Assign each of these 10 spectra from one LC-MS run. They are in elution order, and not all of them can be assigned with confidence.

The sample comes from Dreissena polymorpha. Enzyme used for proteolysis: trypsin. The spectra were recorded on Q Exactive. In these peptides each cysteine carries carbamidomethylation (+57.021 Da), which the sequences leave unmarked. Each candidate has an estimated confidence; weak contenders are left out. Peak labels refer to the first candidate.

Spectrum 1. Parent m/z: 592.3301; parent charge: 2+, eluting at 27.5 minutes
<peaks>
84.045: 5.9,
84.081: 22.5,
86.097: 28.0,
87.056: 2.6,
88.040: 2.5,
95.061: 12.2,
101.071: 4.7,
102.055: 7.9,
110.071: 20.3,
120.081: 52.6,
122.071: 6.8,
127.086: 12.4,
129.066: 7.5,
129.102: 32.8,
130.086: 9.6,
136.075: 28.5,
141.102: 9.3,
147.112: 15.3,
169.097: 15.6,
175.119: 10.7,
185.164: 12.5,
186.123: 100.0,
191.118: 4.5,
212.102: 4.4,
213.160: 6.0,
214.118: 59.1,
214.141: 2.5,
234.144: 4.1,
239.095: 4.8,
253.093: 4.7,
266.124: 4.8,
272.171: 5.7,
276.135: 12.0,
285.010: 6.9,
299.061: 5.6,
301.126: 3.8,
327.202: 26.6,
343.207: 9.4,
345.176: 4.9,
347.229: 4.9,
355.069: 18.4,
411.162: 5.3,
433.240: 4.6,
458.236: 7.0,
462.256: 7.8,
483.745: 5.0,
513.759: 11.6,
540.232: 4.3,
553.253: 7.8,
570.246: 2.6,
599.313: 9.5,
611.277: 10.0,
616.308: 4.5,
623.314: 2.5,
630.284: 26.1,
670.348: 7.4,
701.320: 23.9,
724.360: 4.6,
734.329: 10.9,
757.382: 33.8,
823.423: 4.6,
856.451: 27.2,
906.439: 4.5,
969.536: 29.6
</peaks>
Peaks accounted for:
mz,ion
147.11,y1
347.23,y3
462.26,y4
599.31,y5
670.35,y6
757.38,y7
856.45,y8
969.54,y9
214.12,b2
327.20,b3
129.10,y1-H2O
130.09,y1-NH3
87.06,a1
186.12,a2
185.16,internal-VL-CO
213.16,internal-VL
253.09,internal-HD
411.16,internal-SAHD
84.08,imm K-NH3
86.10,imm L/I
88.04,imm D
110.07,imm H
Candidates:
#1 NVLVSAHDTVK picked at isotope +1 | firm, 99%
Elemental formula: C51H87N15O17
Explained intensity: 54%

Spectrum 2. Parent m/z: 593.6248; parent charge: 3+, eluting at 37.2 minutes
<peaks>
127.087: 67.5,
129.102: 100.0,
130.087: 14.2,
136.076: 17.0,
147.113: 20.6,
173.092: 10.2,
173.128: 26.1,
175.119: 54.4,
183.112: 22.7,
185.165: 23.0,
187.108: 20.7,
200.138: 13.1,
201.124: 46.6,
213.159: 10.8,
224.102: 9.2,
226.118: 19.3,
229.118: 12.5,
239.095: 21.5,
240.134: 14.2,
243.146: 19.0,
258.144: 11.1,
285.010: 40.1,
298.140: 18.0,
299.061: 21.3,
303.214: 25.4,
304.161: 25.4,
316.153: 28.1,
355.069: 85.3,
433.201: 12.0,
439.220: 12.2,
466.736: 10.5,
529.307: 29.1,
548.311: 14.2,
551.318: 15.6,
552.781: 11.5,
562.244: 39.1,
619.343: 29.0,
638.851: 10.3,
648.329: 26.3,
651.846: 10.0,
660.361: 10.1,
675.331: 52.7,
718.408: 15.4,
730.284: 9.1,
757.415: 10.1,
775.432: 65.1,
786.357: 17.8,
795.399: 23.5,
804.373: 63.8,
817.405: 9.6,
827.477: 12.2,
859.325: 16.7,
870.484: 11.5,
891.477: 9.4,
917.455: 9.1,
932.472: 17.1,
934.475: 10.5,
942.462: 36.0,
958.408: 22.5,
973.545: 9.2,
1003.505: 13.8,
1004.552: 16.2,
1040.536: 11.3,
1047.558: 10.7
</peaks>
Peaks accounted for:
mz,ion
175.12,y1
304.16,y2
433.20,y3
562.24,y4
675.33,y5
804.37,y6
932.47,y7
466.74,y7++
1003.51,y8
224.10,b3++
552.78,b9++
786.36,y6-H2O
817.41,y13-NH3++
1040.54,b9-CH4SO
Candidates:
#1 QK(+43.01)M(+15.99)DLTAKELEEER | fair, 80%

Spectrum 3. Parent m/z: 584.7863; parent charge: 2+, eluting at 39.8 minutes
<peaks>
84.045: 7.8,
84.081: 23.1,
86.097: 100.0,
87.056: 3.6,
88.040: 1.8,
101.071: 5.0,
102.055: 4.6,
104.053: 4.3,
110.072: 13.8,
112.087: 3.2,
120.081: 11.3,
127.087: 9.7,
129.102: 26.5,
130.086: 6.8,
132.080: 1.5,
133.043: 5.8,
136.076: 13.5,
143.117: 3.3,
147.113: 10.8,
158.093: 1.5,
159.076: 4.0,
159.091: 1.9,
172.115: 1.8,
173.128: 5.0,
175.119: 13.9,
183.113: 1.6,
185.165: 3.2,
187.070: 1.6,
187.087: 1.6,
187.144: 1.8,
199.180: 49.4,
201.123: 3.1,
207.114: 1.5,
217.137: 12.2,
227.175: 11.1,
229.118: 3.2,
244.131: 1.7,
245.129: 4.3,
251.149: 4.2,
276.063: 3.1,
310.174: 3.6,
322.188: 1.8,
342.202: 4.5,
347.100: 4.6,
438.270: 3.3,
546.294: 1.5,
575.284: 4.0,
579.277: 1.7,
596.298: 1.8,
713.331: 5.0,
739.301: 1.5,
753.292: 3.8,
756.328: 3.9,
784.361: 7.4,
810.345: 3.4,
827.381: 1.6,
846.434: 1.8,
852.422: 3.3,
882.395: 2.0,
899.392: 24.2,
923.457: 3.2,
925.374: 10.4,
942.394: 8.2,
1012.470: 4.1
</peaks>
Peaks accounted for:
mz,ion
147.11,y1
310.17,y2
596.30,y4
756.33,y5
827.38,y6
942.39,y7
227.18,b2
342.20,b3
129.10,y1-H2O
130.09,y1-NH3
579.28,y4-NH3
739.30,y5-NH3
810.35,y6-NH3
925.37,y7-NH3
199.18,a2
159.08,internal-DA-CO
187.07,internal-DA
201.12,internal-LD-CO
229.12,internal-LD
276.06,internal-CD
347.10,internal-DAC
84.08,imm K-NH3
86.10,imm L/I
88.04,imm D
133.04,imm C(cam)
136.08,imm Y
Candidates:
#1 LLDACDK(+43.01)YK | fair, 80%

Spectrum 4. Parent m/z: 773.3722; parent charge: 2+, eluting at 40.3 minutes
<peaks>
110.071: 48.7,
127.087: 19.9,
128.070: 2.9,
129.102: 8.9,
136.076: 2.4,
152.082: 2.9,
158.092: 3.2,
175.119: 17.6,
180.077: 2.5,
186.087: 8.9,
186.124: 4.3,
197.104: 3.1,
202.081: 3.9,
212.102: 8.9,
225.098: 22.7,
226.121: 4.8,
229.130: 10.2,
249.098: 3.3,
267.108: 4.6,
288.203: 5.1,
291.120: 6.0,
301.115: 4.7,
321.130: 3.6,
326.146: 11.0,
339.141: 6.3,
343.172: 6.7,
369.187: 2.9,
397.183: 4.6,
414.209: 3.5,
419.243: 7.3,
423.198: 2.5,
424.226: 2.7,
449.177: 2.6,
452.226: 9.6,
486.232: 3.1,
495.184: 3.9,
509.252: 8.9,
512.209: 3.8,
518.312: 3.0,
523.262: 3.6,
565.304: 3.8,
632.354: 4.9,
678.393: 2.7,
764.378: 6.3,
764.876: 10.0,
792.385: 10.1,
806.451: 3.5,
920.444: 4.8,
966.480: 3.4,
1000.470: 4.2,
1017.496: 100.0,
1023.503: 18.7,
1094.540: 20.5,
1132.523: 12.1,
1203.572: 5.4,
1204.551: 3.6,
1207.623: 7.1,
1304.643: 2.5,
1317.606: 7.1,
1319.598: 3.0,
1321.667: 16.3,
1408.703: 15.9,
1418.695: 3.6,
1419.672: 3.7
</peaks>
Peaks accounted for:
mz,ion
175.12,y1
288.20,y2
419.24,y3
518.31,y4
632.35,y5
792.39,y6
920.44,y7
1017.50,y8
509.25,y8++
1132.52,y9
1317.61,y11
229.13,b2
343.17,b3
414.21,b4
158.09,y1-NH3
1000.47,y8-NH3
212.10,b2-NH3
326.15,b3-NH3
397.18,b4-NH3
512.21,b5-NH3
449.18,b8-NH3++
186.09,internal-NA
226.12,internal-PQ
301.12,internal-NAD
Candidates:
#1 GK(+43.01)NADPQCNVMLR | fair, 75%
#2 (+43.01)-GKNADPQCNVMLR | speculative, 15%
Positional isomers that this scan does not fully resolve.

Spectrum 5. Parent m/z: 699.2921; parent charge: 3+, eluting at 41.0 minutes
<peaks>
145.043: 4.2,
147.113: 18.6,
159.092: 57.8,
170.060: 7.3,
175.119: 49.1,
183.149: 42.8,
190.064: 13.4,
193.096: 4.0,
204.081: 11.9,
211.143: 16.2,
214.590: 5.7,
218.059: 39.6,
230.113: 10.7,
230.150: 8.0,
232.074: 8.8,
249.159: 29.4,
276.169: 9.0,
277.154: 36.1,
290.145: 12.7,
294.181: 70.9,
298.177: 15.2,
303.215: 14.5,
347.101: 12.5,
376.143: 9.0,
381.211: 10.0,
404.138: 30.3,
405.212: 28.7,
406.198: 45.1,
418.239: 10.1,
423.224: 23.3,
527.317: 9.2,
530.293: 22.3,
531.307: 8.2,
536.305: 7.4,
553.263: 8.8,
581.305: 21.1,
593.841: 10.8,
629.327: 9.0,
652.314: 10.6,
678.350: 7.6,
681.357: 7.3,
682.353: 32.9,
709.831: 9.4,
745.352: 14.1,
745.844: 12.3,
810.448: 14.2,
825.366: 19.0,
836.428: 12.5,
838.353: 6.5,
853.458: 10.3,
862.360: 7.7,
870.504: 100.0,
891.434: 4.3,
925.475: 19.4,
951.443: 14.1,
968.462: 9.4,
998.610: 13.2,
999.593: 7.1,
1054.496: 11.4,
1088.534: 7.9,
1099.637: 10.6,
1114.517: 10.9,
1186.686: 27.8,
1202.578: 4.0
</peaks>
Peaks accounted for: no ion series assigned
Candidates: unassigned

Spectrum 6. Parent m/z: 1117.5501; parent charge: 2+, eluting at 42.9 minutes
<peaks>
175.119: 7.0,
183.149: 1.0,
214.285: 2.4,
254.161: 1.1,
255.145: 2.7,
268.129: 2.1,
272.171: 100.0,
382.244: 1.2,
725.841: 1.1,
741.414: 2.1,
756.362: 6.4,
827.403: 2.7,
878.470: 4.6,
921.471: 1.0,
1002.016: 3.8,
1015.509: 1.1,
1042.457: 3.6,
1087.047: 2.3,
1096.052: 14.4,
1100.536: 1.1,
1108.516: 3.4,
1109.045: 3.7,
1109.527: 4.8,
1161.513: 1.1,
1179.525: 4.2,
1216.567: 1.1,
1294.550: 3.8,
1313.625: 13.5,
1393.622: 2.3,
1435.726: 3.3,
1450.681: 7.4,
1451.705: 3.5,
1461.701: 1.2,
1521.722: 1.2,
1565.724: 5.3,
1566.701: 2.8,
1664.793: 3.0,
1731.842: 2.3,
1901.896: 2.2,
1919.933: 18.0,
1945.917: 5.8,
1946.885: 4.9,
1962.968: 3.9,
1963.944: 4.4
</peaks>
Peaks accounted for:
mz,ion
175.12,y1
272.17,y2
756.36,y7
827.40,y8
1216.57,y11
1313.63,y12
1450.68,y13
725.84,y13++
1565.72,y14
1664.79,y15
921.47,b8
254.16,y2-H2O
255.15,y2-NH3
268.13,b3-H2O
1461.70,b13-NH3
1945.92,b18-NH3
1109.05,precursor-NH3++
382.24,internal-PIK(+43.01)
Candidates:
#1 STPIK(+43.01)VDHPNQFAPQGSDPR | speculative, 20%
#2 (+43.01)-STPIKVDHPNQFAPQGSDPR | speculative, 15%
Positional isomers that this scan does not fully resolve.

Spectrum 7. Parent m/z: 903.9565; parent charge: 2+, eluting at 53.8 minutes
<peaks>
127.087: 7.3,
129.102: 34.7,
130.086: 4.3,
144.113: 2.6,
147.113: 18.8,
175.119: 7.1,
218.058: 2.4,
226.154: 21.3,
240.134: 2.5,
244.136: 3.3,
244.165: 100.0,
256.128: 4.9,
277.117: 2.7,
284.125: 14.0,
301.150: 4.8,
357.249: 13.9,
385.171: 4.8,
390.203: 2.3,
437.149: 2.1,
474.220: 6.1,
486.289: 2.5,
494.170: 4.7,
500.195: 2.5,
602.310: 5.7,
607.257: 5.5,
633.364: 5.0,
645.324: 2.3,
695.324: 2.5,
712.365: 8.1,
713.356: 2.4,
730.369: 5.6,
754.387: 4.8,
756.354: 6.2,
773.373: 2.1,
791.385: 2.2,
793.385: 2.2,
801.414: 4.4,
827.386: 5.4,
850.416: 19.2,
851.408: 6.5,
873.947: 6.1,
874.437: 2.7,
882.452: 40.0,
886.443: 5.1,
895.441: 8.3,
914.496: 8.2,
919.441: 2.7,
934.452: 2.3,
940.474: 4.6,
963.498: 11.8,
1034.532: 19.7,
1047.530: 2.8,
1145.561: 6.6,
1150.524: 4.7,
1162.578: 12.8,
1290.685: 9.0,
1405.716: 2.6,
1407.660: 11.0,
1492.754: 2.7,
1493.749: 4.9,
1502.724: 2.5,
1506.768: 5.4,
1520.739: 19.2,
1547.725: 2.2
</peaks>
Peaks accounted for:
mz,ion
147.11,y1
244.17,y2
357.25,y3
486.29,y4
633.36,y5
793.39,y6
850.42,y7
963.50,y8
1034.53,y9
1162.58,y10
1290.69,y11
1405.72,y12
1506.77,y13
301.15,b2
645.32,b5
773.37,b6
129.10,y1-H2O
130.09,y1-NH3
226.15,y2-H2O
1145.56,y10-NH3
284.13,b2-NH3
385.17,b3-NH3
500.20,b4-NH3
756.35,b6-NH3
827.39,b7-NH3
940.47,b8-NH3
144.11,a1
895.44,precursor-NH3++
218.06,internal-GC
277.12,internal-FE
390.20,internal-FEL
437.15,internal-CFE
474.22,internal-ETDK
494.17,internal-GCFE
Candidates:
#1 K(+43.01)ETDKQALGCFELPK | fair, 70%
#2 (+43.01)-KETDKQALGCFELPK | speculative, 20%
Positional isomers that this scan does not fully resolve.

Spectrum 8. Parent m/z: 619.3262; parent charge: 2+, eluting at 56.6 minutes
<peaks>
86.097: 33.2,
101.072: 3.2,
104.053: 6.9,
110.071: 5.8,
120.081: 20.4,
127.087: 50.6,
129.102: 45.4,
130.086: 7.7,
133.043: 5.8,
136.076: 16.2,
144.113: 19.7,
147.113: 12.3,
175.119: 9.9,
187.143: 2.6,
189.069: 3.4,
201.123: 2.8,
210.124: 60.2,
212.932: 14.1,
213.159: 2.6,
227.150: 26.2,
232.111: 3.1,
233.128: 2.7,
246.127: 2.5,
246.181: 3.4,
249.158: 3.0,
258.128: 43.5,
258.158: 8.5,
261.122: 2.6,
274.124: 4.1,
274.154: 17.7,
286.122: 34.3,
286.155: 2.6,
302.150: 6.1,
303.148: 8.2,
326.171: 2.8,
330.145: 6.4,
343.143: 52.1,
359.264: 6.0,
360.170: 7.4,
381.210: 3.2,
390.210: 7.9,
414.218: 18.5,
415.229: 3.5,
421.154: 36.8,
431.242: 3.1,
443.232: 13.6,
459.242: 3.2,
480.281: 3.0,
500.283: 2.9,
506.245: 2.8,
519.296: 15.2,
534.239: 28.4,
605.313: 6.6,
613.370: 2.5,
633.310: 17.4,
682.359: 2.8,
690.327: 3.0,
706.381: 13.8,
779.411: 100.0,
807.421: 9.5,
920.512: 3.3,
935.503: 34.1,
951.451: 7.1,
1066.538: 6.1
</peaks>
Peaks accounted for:
mz,ion
147.11,y1
246.18,y2
359.26,y3
519.30,y4
682.36,y5
779.41,y6
390.21,y6++
935.50,y8
1066.54,y9
303.15,b2
360.17,b3
459.24,b4
129.10,y1-H2O
130.09,y1-NH3
286.12,b2-NH3
343.14,b3-NH3
144.11,a1
431.24,a4
189.07,internal-MG
213.16,internal-IV
233.13,internal-PY-CO
246.13,internal-CI-CO
261.12,internal-PY
274.12,internal-CI
421.15,internal-PYC
534.24,internal-PYCI
633.31,internal-PYCIV
86.10,imm L/I
104.05,imm M
133.04,imm C(cam)
136.08,imm Y
Candidates:
#1 K(+43.01)MGVPYCIVK | good, 90%
Elemental formula: C55H92N14O14S2
Explained intensity: 58%

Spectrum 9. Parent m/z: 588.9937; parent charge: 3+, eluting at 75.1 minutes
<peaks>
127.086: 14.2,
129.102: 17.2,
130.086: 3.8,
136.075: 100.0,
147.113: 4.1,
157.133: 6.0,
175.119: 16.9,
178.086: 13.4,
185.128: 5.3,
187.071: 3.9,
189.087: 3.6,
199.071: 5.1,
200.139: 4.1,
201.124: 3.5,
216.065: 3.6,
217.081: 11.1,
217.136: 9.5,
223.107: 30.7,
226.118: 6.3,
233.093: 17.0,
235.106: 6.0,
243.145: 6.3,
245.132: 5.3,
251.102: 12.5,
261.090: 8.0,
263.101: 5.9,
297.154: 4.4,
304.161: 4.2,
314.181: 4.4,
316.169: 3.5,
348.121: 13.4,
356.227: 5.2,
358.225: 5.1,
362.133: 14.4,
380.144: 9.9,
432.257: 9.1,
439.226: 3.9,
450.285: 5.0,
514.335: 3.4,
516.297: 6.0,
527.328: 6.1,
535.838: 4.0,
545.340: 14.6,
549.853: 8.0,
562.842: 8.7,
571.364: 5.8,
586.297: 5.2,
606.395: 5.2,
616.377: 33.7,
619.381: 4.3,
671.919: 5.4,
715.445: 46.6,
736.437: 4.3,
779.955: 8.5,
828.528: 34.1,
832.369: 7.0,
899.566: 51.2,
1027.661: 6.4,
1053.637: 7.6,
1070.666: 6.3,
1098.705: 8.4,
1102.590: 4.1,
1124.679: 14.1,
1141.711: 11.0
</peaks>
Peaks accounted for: no ion series assigned
Candidates: unknown

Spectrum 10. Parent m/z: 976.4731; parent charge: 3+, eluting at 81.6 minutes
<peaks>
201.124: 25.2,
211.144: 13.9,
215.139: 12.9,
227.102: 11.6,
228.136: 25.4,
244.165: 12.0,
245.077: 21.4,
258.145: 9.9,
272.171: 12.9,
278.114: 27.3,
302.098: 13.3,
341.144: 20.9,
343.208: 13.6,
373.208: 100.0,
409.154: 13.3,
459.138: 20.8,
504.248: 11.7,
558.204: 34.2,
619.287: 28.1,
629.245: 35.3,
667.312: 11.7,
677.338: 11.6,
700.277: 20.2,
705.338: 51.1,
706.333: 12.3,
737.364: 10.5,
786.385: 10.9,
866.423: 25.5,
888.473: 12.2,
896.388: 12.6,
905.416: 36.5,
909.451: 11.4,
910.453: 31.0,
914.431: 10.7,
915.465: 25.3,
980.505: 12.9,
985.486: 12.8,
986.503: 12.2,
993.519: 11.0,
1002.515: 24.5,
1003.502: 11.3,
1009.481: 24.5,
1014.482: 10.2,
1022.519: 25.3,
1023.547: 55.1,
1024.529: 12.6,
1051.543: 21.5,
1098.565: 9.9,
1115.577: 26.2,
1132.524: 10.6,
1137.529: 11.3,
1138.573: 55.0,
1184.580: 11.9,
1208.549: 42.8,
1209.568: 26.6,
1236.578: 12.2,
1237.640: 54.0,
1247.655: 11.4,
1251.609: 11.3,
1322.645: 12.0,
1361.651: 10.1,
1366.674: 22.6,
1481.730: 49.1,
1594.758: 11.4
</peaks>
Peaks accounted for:
mz,ion
373.21,y3
504.25,y4
667.31,y5
896.39,y7
1009.48,y8
1137.53,y9
1208.55,y10
1184.58,y20++
705.34,b6
915.47,b8
1002.52,b9
1115.58,b10
1361.65,b12
258.15,y2-H2O
677.34,a6
Candidates:
#1 YHGTVFPISIMDEQVAQLNDYMPEK picked at isotope +2 | firm, 98%
Elemental formula: C131H197N31O41S2
Explained intensity: 28%